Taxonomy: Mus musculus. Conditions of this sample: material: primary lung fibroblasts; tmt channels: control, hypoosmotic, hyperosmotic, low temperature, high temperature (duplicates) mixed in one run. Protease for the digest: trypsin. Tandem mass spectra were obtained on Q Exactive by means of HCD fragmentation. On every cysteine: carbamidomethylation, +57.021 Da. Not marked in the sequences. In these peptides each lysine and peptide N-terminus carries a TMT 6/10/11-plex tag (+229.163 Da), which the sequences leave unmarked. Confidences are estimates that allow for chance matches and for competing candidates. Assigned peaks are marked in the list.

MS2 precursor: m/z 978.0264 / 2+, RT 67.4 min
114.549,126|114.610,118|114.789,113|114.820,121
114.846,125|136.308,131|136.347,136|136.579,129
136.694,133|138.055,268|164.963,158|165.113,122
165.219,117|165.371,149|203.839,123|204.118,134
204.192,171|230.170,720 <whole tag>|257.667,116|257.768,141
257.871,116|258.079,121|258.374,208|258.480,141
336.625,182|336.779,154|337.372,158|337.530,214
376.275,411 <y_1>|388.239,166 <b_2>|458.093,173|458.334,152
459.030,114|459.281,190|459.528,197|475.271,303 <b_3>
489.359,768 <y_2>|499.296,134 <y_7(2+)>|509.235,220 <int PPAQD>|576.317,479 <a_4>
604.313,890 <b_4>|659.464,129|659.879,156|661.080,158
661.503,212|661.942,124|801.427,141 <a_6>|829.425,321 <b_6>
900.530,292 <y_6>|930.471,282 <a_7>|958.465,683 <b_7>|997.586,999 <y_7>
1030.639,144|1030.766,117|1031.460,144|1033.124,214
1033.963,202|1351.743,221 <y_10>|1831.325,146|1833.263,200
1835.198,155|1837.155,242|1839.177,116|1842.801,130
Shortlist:
* GTSEPQEPPAQDLK | 99%
Error: -1.6 ppm; Matched intensity: 49%; Backbone bonds with an ion: 8 of 13; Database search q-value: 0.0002; Organism: Mus musculus; Order taken from the database: G1-T2, P5-Q6, P9-D12